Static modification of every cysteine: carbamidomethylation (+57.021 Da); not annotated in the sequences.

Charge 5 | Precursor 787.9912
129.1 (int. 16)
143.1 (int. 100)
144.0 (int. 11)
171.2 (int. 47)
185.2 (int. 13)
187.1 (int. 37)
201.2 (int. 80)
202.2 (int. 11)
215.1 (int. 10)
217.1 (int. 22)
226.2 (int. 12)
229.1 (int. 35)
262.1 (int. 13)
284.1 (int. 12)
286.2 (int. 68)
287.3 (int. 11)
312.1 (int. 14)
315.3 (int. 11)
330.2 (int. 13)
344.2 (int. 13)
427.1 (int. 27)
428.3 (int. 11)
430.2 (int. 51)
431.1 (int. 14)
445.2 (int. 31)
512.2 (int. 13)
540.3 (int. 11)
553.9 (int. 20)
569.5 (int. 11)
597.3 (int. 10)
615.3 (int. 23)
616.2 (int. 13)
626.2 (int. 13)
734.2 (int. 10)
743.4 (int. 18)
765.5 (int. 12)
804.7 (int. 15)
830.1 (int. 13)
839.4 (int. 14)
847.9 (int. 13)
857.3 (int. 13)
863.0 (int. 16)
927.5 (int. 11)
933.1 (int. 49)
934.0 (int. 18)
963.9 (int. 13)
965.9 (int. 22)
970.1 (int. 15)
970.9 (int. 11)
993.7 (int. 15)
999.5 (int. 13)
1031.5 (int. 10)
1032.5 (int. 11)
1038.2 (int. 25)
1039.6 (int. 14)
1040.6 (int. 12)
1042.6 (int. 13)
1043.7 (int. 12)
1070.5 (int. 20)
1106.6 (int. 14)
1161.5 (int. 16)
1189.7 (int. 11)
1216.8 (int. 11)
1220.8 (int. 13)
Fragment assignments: y2 +DK at 262.1; y4 +PA at 430.2; y7 +KGK at 743.4; y9^2 +S[Phospho]I at 512.2; b2 +AV at 171.2; b3 +D at 286.2; b10 at 1042.6; y1-H2O at 129.1; y5-H2O at 540.3; y10-H3PO4 at 1039.6; y16-H3PO4^2 at 847.9; a2 at 143.1; b6-H2O or y6-H2O at 597.3; y6 or b6 at 615.3; y25^3 or y26-H3PO4^3 at 933.1; y4 iso1 at 431.1; y10-H3PO4 iso1 at 1040.6
Top candidate: AVDIDTIDAQPLHEGPKIDDSPQDEVNS[Phospho]IKGKPADK
How sure: tentative
Close rivals: AVDIDTIDAQPLHEGPKIDDS[Phospho]PQDEVNSIKGKPADK - tentative
Precursor neutral mass: 3934.920 Da

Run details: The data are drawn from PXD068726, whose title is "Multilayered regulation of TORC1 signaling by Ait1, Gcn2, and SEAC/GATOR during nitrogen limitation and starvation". The sample derives from Saccharomyces cerevisiae. Proteins were subjected to digestion with trypsin. The instrument in this experiment was Orbitrap Fusion Lumos. Fragment masses are of low resolution, good to about 0.5 m/z.